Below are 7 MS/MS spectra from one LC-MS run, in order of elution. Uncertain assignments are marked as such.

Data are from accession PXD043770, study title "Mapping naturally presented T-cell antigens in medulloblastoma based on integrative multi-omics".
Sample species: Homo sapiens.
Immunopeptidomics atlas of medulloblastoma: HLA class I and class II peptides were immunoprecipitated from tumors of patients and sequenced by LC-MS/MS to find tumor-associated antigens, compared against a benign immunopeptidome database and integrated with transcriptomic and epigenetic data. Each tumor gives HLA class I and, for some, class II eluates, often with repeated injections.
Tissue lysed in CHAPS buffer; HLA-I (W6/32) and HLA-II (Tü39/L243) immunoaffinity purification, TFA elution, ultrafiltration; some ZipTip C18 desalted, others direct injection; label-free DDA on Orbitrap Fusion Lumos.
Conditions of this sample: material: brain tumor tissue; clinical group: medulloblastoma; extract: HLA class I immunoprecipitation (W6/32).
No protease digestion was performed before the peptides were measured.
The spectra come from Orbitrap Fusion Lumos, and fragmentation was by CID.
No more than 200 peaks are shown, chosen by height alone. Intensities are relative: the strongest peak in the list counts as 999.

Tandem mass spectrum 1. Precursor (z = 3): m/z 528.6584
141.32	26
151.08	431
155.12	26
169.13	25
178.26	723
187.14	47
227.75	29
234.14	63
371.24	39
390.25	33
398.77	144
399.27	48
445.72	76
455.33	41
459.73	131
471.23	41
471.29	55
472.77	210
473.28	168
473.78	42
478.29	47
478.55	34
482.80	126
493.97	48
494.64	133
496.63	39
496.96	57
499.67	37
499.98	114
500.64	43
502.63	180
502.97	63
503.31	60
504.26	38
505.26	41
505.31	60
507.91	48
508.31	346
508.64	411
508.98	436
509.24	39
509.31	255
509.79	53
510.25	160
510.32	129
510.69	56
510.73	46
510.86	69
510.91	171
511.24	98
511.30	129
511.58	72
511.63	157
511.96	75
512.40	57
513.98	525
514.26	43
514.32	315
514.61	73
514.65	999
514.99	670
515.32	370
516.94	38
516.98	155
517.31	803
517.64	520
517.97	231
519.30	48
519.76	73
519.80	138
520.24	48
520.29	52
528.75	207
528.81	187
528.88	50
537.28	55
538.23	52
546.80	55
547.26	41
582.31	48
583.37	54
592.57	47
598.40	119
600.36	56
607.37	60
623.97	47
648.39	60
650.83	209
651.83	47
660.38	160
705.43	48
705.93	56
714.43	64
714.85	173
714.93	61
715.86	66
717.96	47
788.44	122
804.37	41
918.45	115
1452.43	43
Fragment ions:
660.38 y_5
788.44 y_6
472.77 y_7^2+
607.37 y_9^2+
371.24 b_3
398.77 b_6^2+
705.43 b_11^2+
390.25 b_6-17^2+
648.39 b_10-17^2+
187.14 a_2
399.27 b_6^2+ M+1
473.28 y_7^2+ M+1
473.78 y_7^2+ M+2
705.93 b_11^2+ M+1
Candidate peptides:
#1 TLRLRRQPKYPR: 90%
Mods: none | Chemical formula: C70H122N26O16 | Mass error: +0.1 ppm

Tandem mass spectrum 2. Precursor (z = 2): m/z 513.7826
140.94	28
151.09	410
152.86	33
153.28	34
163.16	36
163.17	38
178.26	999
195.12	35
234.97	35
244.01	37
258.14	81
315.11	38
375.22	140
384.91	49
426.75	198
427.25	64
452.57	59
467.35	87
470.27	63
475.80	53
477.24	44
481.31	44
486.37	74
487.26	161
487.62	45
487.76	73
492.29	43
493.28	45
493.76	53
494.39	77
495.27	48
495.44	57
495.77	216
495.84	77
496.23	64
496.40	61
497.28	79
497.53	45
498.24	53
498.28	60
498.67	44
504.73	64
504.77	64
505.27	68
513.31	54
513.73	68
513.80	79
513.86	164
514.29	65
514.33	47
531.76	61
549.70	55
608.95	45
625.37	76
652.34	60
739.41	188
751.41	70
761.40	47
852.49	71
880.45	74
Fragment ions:
375.22 y_3
625.37 y_5
739.41 y_6
852.49 y_7
426.75 y_7^2+
470.27 y_8^2+
652.34 b_6
751.41 b_7
880.45 b_8
258.14 y_2-18
504.77 precursor-18^2+
505.27 precursor-17^2+
427.25 y_7^2+ M+1
Candidate peptides:
#1 SSLNHIVEK: 99%
Mods: none | Chemical formula: C44H75N13O15 | Mass error: +0.1 ppm

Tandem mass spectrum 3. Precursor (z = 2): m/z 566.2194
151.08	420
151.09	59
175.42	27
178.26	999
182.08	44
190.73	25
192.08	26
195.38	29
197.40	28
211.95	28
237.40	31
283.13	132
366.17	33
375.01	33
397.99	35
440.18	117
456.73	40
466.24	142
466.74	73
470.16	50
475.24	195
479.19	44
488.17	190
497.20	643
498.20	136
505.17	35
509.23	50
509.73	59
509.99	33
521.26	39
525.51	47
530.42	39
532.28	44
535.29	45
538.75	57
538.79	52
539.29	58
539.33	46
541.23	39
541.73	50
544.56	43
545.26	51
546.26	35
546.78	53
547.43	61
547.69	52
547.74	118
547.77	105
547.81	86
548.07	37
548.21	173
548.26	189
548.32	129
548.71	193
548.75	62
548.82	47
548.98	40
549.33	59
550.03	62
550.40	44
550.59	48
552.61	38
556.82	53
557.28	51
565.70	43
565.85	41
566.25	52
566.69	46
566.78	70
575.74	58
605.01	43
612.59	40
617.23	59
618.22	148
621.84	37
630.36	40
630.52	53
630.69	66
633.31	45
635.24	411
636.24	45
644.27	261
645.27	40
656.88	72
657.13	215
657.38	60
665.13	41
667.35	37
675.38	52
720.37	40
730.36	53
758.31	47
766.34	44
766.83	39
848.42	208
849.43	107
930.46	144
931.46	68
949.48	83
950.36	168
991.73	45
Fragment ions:
182.08 y_1
440.18 y_5
497.20 y_6
644.27 y_7
758.31 y_8
488.17 b_5
635.24 b_6
950.36 b_11
479.19 y_6-18
470.16 b_5-18
617.23 b_6-18
618.22 b_6-17
498.20 y_6 M+1
636.24 b_6 M+1
645.27 y_7 M+1
Candidate peptides:
#1 NDGSNFGGGGSY: 90%
Mods: none | Chemical formula: C46H62N14O20 | Mass error: -2.0 ppm

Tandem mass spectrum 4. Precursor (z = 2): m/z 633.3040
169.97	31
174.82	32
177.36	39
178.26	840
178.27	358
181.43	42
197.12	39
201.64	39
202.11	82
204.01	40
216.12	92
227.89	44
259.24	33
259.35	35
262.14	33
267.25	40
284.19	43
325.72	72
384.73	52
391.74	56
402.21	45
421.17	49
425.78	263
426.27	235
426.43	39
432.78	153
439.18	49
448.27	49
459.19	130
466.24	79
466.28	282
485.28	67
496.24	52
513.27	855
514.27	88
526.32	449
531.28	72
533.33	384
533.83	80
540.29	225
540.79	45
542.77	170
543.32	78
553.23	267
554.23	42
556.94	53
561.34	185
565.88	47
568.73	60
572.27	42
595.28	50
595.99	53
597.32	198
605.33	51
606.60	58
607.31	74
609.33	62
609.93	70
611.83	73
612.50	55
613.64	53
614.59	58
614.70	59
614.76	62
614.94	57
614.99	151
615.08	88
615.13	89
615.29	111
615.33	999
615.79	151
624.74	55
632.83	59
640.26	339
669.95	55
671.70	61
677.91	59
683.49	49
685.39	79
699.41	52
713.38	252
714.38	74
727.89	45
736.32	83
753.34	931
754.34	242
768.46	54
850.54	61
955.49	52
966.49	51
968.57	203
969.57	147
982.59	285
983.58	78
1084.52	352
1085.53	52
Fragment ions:
439.18 y_3
553.23 y_4
640.26 y_5
753.34 y_6
513.27 b_5
713.38 b_7
955.49 b_9
1084.52 b_10
421.17 y_3-18
736.32 y_6-17
496.24 b_5-17
609.33 b_6-17
459.19 SNQE internal
514.27 b_5 M+1
554.23 y_4 M+1
714.38 b_7 M+1
754.34 y_6 M+1
1085.53 b_10 M+1
Candidate peptides:
#1 QAEAILSNQEY: 99%
Mods: none | Chemical formula: C54H84N14O21 | Mass error: -0.1 ppm

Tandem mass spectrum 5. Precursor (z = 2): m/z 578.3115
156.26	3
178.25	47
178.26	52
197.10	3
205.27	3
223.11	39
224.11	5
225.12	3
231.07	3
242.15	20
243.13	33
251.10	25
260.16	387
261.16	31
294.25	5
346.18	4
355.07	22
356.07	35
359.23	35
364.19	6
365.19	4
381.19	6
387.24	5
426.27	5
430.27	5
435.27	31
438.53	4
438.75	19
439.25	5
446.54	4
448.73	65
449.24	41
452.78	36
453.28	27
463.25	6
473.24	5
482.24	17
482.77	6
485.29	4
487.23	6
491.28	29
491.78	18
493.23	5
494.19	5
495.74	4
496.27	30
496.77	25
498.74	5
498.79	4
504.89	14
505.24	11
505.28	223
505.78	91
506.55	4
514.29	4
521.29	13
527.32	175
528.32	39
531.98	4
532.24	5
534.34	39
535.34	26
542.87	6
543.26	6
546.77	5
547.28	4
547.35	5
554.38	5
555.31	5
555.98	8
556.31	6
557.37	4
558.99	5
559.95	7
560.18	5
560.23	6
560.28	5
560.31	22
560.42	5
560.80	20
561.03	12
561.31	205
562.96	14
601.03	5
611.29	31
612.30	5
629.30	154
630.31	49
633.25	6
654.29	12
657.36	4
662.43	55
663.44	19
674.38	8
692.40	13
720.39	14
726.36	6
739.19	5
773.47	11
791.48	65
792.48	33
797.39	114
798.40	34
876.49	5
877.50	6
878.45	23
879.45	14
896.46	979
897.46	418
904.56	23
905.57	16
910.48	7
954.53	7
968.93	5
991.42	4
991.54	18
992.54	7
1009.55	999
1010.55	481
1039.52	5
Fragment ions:
260.16 y_2
359.23 y_3
430.27 y_4
527.32 y_5
674.38 y_6
381.19 b_4
482.24 b_5
629.30 b_6
726.36 b_7
797.39 b_8
896.46 b_9
448.73 b_9^2+
1009.55 b_10
505.28 b_10^2+
242.15 y_2-18
243.13 y_2-17
657.36 y_6-17
611.29 b_6-18
878.45 b_9-18
991.54 b_10-18
496.27 b_10-18^2+
346.18 TFP internal
261.16 y_2 M+1
449.24 b_9^2+ M+1
505.78 b_10^2+ M+1
528.32 y_5 M+1
612.30 b_6-18 M+1
630.31 b_6 M+1
798.40 b_8 M+1
879.45 b_9-18 M+1
897.46 b_9 M+1
992.54 b_10-18 M+1
1010.55 b_10 M+1
Candidate peptides:
#1 SGVHTFPAVLQ: 99%
Mods: none | Chemical formula: C53H82N14O15 | Mass error: +0.0 ppm
Likely also present: SYIEKVRFL (2+), giving b_2 251.10, b_3 364.19, y_3 435.27, y_4 534.34, y_5 662.43, b_6 720.39, y_6 791.48, b_7 876.49, y_7 904.56

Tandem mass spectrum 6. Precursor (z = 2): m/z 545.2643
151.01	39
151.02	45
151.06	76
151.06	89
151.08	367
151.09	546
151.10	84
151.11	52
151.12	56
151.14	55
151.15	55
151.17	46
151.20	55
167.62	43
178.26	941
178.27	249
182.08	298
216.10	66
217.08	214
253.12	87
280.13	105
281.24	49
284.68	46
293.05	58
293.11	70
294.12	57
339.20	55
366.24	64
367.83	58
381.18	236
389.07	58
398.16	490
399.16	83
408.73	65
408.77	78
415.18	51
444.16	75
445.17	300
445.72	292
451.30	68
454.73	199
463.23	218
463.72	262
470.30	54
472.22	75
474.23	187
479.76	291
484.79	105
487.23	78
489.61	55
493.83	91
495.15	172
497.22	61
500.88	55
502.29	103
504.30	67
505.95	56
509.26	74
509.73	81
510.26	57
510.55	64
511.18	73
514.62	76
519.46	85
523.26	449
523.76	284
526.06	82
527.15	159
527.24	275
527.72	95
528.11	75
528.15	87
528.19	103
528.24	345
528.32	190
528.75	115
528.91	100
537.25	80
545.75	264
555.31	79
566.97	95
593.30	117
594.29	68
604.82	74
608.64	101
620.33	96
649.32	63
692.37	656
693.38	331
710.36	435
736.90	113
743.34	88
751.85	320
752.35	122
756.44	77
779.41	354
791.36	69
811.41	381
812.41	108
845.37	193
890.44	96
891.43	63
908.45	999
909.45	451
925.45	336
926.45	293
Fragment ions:
182.08 y_1
398.16 y_3
497.22 y_4
593.30 b_5
692.37 b_6
779.41 b_7
908.45 b_8
454.73 b_8^2+
293.11 y_2-18
890.44 b_8-18
399.16 y_3 M+1
693.38 b_6 M+1
891.43 b_8-18 M+1
909.45 b_8 M+1
Candidate peptides:
#1 NIHDLVSEY: 95%
Mods: none | Chemical formula: C48H72N12O17 | Mass error: +0.2 ppm

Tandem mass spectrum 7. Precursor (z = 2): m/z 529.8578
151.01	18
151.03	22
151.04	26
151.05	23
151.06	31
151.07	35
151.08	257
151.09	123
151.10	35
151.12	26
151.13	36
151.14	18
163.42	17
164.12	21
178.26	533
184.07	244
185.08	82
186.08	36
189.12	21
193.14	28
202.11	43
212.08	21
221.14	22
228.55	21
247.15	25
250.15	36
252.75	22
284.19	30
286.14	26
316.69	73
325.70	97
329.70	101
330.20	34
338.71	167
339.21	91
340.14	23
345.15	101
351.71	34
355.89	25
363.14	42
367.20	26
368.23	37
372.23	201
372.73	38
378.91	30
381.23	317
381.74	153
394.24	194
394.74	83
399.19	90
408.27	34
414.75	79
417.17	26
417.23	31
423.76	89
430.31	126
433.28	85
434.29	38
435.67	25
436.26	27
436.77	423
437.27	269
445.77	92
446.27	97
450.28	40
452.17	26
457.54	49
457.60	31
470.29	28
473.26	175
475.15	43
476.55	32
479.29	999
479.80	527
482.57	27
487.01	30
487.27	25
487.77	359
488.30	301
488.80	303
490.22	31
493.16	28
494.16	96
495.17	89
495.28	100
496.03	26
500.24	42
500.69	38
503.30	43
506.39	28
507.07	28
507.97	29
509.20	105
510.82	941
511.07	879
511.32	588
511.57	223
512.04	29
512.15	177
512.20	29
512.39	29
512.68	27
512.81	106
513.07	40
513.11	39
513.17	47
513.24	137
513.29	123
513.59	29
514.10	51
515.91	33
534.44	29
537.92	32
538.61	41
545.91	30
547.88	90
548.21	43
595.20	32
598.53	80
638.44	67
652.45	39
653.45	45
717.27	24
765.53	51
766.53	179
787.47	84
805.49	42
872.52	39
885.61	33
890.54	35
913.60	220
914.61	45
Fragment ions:
479.29 y_4
765.53 b_7
913.60 y_8-17
914.61 y_8-17 M+1
Candidate peptides:
#1 KPILKGKKF: 55%